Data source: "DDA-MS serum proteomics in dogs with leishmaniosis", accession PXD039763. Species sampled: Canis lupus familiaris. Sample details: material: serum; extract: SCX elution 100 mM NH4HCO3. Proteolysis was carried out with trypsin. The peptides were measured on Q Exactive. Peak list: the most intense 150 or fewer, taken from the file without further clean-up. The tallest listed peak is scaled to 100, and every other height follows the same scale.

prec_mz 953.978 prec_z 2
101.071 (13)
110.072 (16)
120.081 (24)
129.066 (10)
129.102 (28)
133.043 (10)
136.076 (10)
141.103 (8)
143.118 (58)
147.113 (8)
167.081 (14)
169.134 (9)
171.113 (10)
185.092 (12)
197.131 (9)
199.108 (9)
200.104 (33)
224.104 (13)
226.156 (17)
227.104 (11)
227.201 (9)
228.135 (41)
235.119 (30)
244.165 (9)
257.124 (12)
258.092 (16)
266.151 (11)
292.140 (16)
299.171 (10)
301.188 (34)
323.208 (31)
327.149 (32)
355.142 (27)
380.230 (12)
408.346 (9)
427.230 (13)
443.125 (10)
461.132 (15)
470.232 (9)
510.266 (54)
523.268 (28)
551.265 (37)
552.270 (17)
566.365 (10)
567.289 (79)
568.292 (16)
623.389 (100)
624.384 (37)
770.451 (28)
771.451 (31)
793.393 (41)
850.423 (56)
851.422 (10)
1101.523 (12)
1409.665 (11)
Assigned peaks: [(143.118, "a1"), (510.266, "y4"), (793.393, "y6"), (228.135, "b2"), (129.102, "y1-H2O"), (110.072, "immonium H"), (101.071, "immonium Q"), (427.230, "b4"), (257.124, "internal GAQ"), (1409.665, "y11"), (171.113, "b1"), (299.171, "b3"), (147.113, "y1")]
Best hit: (cam)-LGAQATWTEVPWPHEK (0.85); or anything else (0.15)
Mods: carbamidomethylation on the N-terminus; Protein match: Hemopexin (HPX, A0A8C0T7L3); Residues: 383-398; Taxon: Canis lupus; Precursor neutral mass: 1905.941 Da